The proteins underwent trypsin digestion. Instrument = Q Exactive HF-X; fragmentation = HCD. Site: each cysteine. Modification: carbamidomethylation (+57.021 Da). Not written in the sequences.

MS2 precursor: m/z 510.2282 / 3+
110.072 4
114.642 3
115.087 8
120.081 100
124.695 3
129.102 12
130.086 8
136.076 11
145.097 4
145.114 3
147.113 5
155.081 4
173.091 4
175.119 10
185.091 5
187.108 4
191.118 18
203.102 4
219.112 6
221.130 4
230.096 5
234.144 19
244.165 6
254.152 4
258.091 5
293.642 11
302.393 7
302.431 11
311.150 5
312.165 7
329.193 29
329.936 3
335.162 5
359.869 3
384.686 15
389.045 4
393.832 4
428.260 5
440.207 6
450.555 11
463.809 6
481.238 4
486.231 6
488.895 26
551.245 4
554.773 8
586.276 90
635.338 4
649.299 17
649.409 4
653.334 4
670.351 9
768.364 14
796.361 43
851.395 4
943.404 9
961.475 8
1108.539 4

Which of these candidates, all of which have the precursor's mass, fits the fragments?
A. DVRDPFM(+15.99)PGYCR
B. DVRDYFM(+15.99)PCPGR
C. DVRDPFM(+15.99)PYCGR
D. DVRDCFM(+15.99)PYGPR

Answer: B
Matches among the b and y ions: 2 for A, 8 for B, 2 for C and 3 for D.

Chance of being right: 99%
Annotated peaks: 120.081 = imm. F; 136.076 = imm. Y; 155.081 = PG internal; 175.119 = y1; 187.108 = a2; 230.096 = PC-CO internal; 258.091 = PC internal; 293.642 = y5^2+; 312.165 = y3-NH3; 329.193 = y3; 486.231 = b4; 488.895 = precursor-CH4SO^3+; 586.276 = y5; 649.299 = b5; 768.364 = a6; 796.361 = b6; 943.404 = b7